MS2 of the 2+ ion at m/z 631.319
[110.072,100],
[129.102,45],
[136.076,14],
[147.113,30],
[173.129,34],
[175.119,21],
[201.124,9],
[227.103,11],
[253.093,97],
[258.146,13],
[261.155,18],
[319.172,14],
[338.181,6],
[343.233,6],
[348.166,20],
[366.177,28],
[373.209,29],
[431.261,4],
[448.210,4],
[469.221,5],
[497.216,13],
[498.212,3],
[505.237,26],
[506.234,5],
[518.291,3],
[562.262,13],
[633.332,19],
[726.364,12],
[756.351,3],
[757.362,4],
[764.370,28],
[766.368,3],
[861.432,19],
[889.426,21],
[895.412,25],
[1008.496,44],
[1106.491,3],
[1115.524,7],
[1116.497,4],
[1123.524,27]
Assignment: NRNLGGNYPEK
Reliability: 0.90
Modifications: none
Elemental formula: C53H84N18O18
Theoretical neutral mass: 1260.6211 Da
Share of listed intensity explained: 24%
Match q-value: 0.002
Protein's organism: Mus musculus
Order taken from the database: N1-N7, P9-E10
Fragment assignments:
147.113 → y1
373.209 → y3
726.364 → b7
889.426 → b8
1115.524 → b10
129.102 → y1-H2O
258.146 → y2-H2O
861.432 → a8
136.076 → Imm-Y
Further peaks fit a co-eluting peptide: HDLMMKGEGSR, 2+, precursor 630.79. Ions: y1 175.119, b2 253.093, y3 319.172, b3 366.177, b4 497.216, y5 505.237, y6 633.332, b6 756.351, y7 764.370, y8 895.412, y9 1008.496, y10 1123.524

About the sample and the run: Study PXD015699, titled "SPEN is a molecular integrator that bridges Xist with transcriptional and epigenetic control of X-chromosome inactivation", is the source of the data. Source species: Mus musculus. Enzymatic digestion was performed using trypsin. The mass spectrometer used was Q Exactive HF-X, with HCD as the fragmentation method.